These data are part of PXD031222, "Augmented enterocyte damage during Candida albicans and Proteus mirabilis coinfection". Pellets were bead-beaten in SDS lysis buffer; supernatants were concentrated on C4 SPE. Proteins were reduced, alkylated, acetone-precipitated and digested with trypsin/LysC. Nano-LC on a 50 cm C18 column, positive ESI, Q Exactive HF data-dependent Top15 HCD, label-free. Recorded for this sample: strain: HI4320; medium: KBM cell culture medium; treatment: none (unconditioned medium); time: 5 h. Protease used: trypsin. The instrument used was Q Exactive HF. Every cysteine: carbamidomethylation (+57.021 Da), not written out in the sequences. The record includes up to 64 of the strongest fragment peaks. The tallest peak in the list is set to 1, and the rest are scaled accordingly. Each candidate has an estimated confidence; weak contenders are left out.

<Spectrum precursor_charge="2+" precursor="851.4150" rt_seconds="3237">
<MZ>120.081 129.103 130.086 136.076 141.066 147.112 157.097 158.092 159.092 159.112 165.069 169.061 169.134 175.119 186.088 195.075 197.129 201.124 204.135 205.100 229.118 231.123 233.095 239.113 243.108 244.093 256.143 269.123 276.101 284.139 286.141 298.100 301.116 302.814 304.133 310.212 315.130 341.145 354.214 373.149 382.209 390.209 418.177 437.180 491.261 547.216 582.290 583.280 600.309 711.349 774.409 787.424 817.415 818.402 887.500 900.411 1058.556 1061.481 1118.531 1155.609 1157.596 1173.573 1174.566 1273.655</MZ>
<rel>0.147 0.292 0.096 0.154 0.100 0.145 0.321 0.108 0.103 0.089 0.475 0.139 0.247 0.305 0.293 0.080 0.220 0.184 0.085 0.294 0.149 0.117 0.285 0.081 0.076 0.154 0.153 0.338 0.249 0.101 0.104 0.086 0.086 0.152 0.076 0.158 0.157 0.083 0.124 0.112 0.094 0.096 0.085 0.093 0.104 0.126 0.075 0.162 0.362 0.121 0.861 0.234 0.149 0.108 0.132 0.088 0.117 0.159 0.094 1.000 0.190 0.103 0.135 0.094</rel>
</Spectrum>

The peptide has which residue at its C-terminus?
Arginine [R].

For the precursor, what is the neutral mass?
With 1.00728 as the proton mass, (m/z − 1.00728) × 2 = 1700.815 Da.

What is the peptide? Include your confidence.
TMANEPGNLPSVTGASR 0.99

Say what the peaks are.
175.119: y1 +R, 390.209: y4 +GAS, 491.261: y5 +T, 774.409: y8 +PSV, 887.500: y9 +L, 1058.556: y11 +GN, 1155.609: y12 +P, 233.095: b2 +TM, 304.133: b3 +A, 418.177: b4 +N, 547.216: b5 +E, 158.092: y1-NH3, 205.100: a2, 269.123: internal-PGN, 315.130: internal-ANE, 341.145: internal-NEP, 382.209: internal-PGNL

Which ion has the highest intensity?
The ion y12 gives the peak at m/z 1155.609; it corresponds to the last 12 residues (PGNLPSVTGASR), charge 1+.

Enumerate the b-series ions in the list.
b2, b3, b4 and b5.

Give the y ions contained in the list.
y1, y4, y5, y8, y9, y11 and y12.